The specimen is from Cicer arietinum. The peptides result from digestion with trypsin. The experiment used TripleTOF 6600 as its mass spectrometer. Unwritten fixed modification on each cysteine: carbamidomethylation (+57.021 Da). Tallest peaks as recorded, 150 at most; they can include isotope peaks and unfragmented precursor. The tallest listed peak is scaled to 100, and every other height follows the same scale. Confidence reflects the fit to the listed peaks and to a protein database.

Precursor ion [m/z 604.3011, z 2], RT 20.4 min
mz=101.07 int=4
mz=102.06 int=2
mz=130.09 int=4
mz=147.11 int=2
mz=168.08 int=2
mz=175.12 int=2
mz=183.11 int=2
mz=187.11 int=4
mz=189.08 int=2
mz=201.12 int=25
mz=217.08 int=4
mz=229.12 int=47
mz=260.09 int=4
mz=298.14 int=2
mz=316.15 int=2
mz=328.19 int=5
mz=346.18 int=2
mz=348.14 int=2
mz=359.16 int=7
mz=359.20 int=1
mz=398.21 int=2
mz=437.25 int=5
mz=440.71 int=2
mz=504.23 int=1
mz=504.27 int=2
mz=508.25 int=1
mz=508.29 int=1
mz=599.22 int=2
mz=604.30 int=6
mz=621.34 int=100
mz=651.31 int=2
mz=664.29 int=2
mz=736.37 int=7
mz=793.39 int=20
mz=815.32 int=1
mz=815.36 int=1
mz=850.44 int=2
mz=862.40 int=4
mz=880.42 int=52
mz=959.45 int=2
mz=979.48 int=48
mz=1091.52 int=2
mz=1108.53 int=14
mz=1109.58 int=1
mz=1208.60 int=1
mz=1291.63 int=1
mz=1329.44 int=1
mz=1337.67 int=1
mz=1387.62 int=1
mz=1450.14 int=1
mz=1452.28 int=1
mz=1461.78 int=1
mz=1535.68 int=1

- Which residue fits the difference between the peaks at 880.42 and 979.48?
  Delta = 99.06; match: valine (V) (residue mass 99.07).

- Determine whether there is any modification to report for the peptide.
  No, nothing to report.

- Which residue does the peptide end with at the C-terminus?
  Residue: arginine (R).

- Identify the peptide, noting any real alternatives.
  * VEVSGDPSYVR (0.99)

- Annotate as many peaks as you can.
    621.34 y5
  880.42 y8
  979.48 y9
  229.12 b2
  201.12 a2
  793.39 y7
  1108.53 y10
  736.37 y6
  359.16 int VSGD
  604.30 precursor++
  328.19 b3
  437.25 y3
  260.09 int SGD
  862.40 y8-H2O
  102.06 Imm-E
  175.12 y1
  440.71 y8++
  1091.52 y10-NH3

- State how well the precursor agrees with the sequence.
  Error -0.3 ppm vs. calculated m/z 604.3013.

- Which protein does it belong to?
  Probable aldo-keto reductase 2 (LOC105851146, A0A1S3DZI5), residues 96 to 106.

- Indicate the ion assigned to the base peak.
  m/z 621.34 is labelled y5, which refers to the last 5 residues (PSYVR), charge 1+.